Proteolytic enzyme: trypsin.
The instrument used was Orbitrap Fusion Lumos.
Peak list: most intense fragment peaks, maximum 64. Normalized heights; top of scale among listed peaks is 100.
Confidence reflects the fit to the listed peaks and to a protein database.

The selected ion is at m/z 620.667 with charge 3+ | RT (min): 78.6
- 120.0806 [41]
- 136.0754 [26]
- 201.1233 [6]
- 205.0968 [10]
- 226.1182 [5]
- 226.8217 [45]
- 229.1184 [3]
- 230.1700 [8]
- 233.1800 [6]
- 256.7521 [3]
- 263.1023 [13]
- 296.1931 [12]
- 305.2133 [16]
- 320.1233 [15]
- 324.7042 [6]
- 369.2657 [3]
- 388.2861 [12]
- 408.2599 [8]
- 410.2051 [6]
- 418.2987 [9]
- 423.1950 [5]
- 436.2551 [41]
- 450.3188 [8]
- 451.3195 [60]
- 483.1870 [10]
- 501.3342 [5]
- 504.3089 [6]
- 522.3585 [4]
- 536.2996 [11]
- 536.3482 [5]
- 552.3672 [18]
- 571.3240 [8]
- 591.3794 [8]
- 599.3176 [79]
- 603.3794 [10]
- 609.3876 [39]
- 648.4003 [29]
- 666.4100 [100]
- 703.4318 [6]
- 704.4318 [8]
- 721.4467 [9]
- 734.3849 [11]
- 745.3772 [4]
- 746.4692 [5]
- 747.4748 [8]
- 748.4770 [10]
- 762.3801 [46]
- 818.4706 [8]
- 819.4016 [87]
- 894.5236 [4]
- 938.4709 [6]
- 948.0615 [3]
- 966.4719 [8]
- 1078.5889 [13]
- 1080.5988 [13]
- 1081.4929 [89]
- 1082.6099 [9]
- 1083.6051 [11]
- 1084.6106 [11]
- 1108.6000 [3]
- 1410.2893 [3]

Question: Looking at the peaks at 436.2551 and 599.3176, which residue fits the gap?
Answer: That is a gap of 163.0625, so it matches tyrosine (Y) (residue mass 163.0633).

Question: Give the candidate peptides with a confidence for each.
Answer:
1. [TMTpro]-MYYGFDIGGTK[TMTpro] (confident, 99%)

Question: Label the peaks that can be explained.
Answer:
mz,ion
120.0806,F immonium
136.0754,Y immonium
201.1233,DI-CO internal
205.0968,GF internal
229.1184,DI internal
263.1023,FD internal
296.1931,y3-H2O^2
305.2133,cleaved tag
320.1233,GFD internal
324.7042,y4-H2O^2
408.2599,a1
436.2551,b1
451.3195,y1
483.1870,YGFD internal
552.3672,y2
571.3240,a2
591.3794,y3-H2O
599.3176,b2
609.3876,y3
648.4003,y4-H2O
666.4100,y4
734.3849,a3
762.3801,b3
819.4016,b4
894.5236,y6
938.4709,a5
966.4719,b5
1080.5988,y8-H2O
1081.4929,b6